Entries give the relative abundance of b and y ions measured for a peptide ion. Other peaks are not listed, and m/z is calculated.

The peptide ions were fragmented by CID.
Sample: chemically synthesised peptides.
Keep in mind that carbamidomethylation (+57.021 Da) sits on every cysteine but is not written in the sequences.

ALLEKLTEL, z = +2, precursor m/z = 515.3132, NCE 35
449.766,"100" "b8(2+)"
845.498,"59" "y7"
898.524,"35" "b8"
423.253,"34" "y7(2+)"
732.414,"20" "y6"
769.482,"18" "b7"
185.128,"17" "b2"
427.255,"11" "b4"
603.371,"11" "y5"
298.213,"9" "b3"
668.434,"8" "b6"
479.795,"6" "y8(2+)"
261.145,"6" "y2"
362.192,"5" "y3"
475.276,"4" "y4"
555.350,"3" "b5"
302.189,"1" "y5(2+)"
958.582,"1" "y8"
334.721,"1" "b6(2+)"
278.179,"1" "b5(2+)"

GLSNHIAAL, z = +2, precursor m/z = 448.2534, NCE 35
764.405,"100" "b8"
693.368,"73" "b7"
382.706,"41" "b8(2+)"
725.394,"39" "y7"
203.139,"37" "y2"
132.102,"14" "y1"
622.331,"13" "b6"
171.113,"9" "b2"
363.201,"9" "y7(2+)"
509.247,"7" "b5"
387.260,"5" "y4"
274.176,"4" "y3"
638.362,"3" "y6"
347.188,"2" "b7(2+)"
524.319,"2" "y5"
258.145,"1" "b3"
419.743,"1" "y8(2+)"
372.188,"1" "b4"
838.478,"1" "y8"
255.127,"1" "b5(2+)"

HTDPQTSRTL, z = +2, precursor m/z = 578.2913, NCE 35
802.442,"100" "y7"
354.141,"33" "b3"
917.469,"28" "y8"
239.114,"16" "b2"
1018.516,"12" "y9"
512.744,"7" "b9(2+)"
401.725,"4" "y7(2+)"
462.220,"4" "b8(2+)"
476.283,"2" "y4"
389.251,"1" "y3"
680.300,"1" "b6"
767.332,"1" "b7"
705.389,"1" "y6"
509.762,"1" "y9(2+)"
233.150,"1" "y2"
459.238,"1" "y8(2+)"
579.252,"1" "b5"
451.194,"1" "b4"
353.198,"1" "y6(2+)"

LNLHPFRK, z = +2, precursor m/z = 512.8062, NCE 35
547.335,"100" "y4"
478.277,"44" "b4"
684.394,"33" "y5"
450.282,"26" "y3"
228.134,"17" "b2"
399.243,"16" "y6(2+)"
439.753,"15" "b7(2+)"
456.264,"15" "y7(2+)"
342.701,"12" "y5(2+)"
797.478,"10" "y6"
341.218,"6" "b3"
878.500,"4" "b7"
303.214,"3" "y2"
722.398,"3" "b6"
575.330,"2" "b5"
274.171,"1" "y4(2+)"
147.113,"1" "y1"
911.521,"1" "y7"
288.169,"1" "b5(2+)"

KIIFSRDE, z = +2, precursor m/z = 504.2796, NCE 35
766.373,"100" "y6"
879.457,"53" "y7"
653.289,"40" "y5"
430.753,"14" "b7(2+)"
860.499,"10" "b7"
242.186,"7" "b2"
355.270,"7" "b3"
440.232,"5" "y7(2+)"
148.060,"4" "y1"
373.240,"3" "b6(2+)"
327.148,"3" "y5(2+)"
419.188,"3" "y3"
383.690,"2" "y6(2+)"
745.472,"2" "b6"
263.087,"1" "y2"
589.371,"1" "b5"
295.189,"1" "b5(2+)"
506.221,"1" "y4"

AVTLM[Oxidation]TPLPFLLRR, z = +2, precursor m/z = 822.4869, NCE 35
801.509,"100" "y6"
506.327,"58" "y8(2+)"
686.910,"38" "y11(2+)"
1011.646,"35" "y8"
1469.855,"30" "b13"
737.434,"25" "y12(2+)"
556.851,"22" "y9(2+)"
557.388,"21" "y4"
1112.694,"15" "y9"
272.160,"15" "b3"
630.368,"13" "y10(2+)"
704.457,"10" "y5"
444.304,"8" "y3"
532.280,"8" "b5"
735.431,"7" "b13(2+)"
385.245,"6" "b4"
1200.670,"6" "b11"
633.328,"6" "b6"
1087.586,"5" "b10"
331.220,"4" "y2"
843.464,"3" "b8"
940.517,"3" "b9"
1259.729,"3" "y10"
914.593,"3" "y7"
457.800,"2" "y7(2+)"
1313.754,"2" "b12"
1372.813,"2" "y11"